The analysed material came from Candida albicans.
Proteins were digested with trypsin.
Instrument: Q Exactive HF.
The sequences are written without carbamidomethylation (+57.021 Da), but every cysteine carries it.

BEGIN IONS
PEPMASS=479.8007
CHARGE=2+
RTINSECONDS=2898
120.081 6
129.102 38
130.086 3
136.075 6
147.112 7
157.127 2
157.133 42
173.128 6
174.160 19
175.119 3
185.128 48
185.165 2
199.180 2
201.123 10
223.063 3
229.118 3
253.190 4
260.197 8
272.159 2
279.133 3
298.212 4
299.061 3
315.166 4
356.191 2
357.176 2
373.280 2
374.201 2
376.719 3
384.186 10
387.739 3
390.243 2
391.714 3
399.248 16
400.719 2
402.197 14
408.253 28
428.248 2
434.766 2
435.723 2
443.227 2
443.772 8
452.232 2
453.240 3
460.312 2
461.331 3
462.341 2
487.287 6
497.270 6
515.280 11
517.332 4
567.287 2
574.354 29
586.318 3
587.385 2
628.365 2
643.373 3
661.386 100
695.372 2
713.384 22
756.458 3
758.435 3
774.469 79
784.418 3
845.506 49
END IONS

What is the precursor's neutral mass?
Using (m/z − 1.00728) × 2, the mass is 957.587 Da.

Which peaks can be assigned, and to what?
mz,ion
147.11,y1
260.20,y2
373.28,y3
460.31,y4
517.33,y5
574.35,y6
661.39,y7
774.47,y8
387.74,y8++
845.51,y9
185.13,b2
298.21,b3
586.32,b7
129.10,y1-H2O
130.09,y1-NH3
643.37,y7-H2O
756.46,y8-H2O
157.13,a2
173.13,internal-IS-CO
201.12,internal-IS
272.16,internal-AIS
315.17,internal-ISGG

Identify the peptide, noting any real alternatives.
IAISGGSLIK
Match confidence: firm

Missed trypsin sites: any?
The peptide contains none.

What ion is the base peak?
The ion y7 accounts for m/z 661.386: the last 7 residues (SGGSLIK), charge 1+.

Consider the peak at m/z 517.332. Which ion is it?
The ion at m/z 517.332 is y5, corresponding to the last 5 residues (GSLIK), charge 1+.

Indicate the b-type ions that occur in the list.
b2, b3 and b7.